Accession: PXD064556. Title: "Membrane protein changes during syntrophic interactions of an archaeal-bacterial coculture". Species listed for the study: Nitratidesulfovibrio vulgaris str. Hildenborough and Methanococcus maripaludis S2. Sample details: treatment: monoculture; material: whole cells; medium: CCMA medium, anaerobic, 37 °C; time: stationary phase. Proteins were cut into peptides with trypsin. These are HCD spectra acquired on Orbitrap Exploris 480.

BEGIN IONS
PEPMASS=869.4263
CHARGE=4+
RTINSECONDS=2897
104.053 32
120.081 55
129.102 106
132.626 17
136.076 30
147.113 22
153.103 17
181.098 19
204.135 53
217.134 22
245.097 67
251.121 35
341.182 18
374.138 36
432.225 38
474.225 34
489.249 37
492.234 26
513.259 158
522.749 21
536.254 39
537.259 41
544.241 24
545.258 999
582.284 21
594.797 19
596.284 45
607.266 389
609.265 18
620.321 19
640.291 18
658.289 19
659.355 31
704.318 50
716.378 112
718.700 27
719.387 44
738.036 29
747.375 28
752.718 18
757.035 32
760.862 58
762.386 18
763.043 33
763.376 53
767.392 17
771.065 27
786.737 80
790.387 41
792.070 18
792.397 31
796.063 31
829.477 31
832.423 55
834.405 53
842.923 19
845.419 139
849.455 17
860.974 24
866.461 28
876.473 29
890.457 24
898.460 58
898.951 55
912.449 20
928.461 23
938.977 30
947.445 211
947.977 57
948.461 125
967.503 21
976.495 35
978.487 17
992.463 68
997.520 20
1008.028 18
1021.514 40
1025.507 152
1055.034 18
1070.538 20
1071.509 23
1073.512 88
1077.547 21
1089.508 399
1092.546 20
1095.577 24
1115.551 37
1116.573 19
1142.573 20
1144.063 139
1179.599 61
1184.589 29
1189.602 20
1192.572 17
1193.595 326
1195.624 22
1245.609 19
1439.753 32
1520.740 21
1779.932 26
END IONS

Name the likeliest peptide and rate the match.
1) MFGRDPKDPFSEIFKVFGMGVPM[Oxidation]EGLGGPMGK | 99%

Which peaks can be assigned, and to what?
{"104.053": "immonium M", "120.081": "immonium F", "129.102": "y1-H2O", "147.113": "y1", "204.135": "y2", "245.097": "internal PM[Oxidation]", "251.121": "a2", "341.182": "internal DPK", "374.138": "internal PM[Oxidation]E", "432.225": "y4", "474.225": "b8^2", "489.249": "y5", "492.234": "b4", "513.259": "y11-CH4SO^2", "522.749": "b9^2", "536.254": "y11-H2O^2", "544.241": "internal PM[Oxidation]EGL", "545.258": "y11^2", "594.797": "y12^2", "596.284": "b10^2", "607.266": "b5", "659.355": "y7", "704.318": "b6", "716.378": "y8", "760.862": "b13^2", "763.043": "b20^3", "763.376": "b20^3 13C", "796.063": "b21^3", "832.423": "b7", "834.405": "b14^2", "845.419": "y9", "898.460": "b15^2", "928.461": "y10-CH4SO", "938.977": "b16-H2O^2", "947.445": "b8", "947.977": "b16^2", "992.463": "y10", "1021.514": "b17^2", "1025.507": "y20-H2O^2", "1071.509": "y11-H2O", "1089.508": "y11", "1115.551": "b19^2", "1142.573": "y22^2", "1144.063": "b20^2", "1184.589": "b21-H2O^2", "1193.595": "b21^2", "1245.609": "y13", "1520.740": "b13"}

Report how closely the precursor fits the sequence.
We calculate m/z 869.4234, so the error is +3.4 ppm.

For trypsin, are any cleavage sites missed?
No cut occurred after R4, K7 and K15, so the count is 3.

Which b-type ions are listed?
b4, b5, b6, b7, b8, b9, b10, b13, b14, b15, b16, b17, b19, b20 and b21.

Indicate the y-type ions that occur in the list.
y1, y2, y4, y5, y7, y8, y9, y10, y11, y12, y13 and y22.